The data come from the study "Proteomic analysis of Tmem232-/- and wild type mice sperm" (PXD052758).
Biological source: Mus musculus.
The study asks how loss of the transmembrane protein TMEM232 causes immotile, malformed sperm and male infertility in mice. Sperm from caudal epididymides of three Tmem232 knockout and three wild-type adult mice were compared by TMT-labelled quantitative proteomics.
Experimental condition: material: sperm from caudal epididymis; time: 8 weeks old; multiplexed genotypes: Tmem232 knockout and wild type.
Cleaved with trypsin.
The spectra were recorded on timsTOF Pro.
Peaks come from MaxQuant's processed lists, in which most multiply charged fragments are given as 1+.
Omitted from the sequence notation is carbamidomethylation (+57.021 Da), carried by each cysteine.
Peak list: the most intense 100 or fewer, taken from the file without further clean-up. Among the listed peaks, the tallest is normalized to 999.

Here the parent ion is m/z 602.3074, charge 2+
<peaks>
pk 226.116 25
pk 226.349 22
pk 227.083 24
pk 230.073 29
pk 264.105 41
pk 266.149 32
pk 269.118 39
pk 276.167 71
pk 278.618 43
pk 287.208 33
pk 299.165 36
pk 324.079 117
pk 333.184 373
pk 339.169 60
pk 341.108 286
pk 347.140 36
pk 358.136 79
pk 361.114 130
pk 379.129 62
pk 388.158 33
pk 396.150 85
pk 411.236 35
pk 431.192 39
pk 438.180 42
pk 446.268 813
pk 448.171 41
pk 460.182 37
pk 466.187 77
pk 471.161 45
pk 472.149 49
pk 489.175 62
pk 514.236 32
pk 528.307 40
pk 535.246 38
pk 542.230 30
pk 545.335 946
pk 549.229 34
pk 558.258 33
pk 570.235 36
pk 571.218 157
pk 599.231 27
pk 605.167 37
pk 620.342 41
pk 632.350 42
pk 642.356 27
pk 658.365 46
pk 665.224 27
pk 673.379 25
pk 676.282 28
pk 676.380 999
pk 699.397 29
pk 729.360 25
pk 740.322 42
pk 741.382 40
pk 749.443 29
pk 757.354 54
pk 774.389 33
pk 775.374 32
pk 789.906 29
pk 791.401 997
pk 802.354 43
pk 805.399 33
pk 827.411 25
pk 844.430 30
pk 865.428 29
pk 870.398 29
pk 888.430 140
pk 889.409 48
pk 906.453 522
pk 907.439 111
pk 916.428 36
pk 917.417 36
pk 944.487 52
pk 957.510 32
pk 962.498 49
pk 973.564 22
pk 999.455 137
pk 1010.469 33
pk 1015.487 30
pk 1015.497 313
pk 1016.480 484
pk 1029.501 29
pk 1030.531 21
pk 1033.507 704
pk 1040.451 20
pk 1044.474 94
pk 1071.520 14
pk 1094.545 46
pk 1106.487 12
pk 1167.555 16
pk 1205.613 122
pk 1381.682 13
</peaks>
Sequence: GLQNDMVLGTR
Est. probability: 99%
Next best: none found
Precursor error: -6.2 ppm
Explained intensity: 63%
Protein: Anoctamin-1 (Ano1, Q8BHY3)
Protein positions: 83-93
Taxon: Mus musculus
Observed mass: 1202.600 Da
Order not shown by the fragments: G1-L2
What each peak is: y2 (276.167), b3 (299.165), y3 (333.184), int. QND (358.136), int. NDM (361.114), y4 (446.268), int. NDMV (460.182), int. QNDM (489.175), y5-17 (528.307), y5 (545.335), y6-18 (658.365), y6 (676.380), b7-18 (740.322), y7-17 (774.389), y7 (791.401), y8-17 (888.430), y9-18 (1015.497), y9-17 (1016.480), b10 (1029.501), y9 (1033.507)